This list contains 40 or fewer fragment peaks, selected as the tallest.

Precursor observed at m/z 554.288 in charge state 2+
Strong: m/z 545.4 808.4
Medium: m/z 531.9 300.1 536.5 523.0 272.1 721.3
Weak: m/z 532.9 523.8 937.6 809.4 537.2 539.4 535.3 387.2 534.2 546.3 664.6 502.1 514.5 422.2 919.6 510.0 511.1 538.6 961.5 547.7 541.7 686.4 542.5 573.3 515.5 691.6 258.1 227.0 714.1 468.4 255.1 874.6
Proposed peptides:
1. (+57.02)-IESGELFQK (strong)
Mods: carbamidomethylation on the N-terminus
Calculated monoisotopic mass: 1106.5608 Da
Explained intensity: 64%
Bond coverage: 6 of 8
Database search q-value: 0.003
Organism: Bacillus subtilis
Observed mass: 1106.561 Da
Peaks accounted for: 422.2 y3 | 535.3 y4 | 721.3 y6 | 808.4 y7 | 937.6 y8 | 300.1 b2 | 387.2 b3 | 573.3 b5 | 686.4 b6 | 961.5 b8 | 258.1 y2-NH3 | 272.1 a2 | 545.4 precursor-H2O^2+ | 809.4 y7 iso1

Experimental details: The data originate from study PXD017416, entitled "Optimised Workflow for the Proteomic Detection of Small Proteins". organism=Bacillus subtilis subsp. subtilis str. 168. Experimental condition: strain: 168 trp+; material: cells; extract: Lys-C digest; method: LTQ Orbitrap Elite, CID. Fragment ions were generated by CID. Low-resolution MS/MS; allow 0.5 m/z on fragment masses.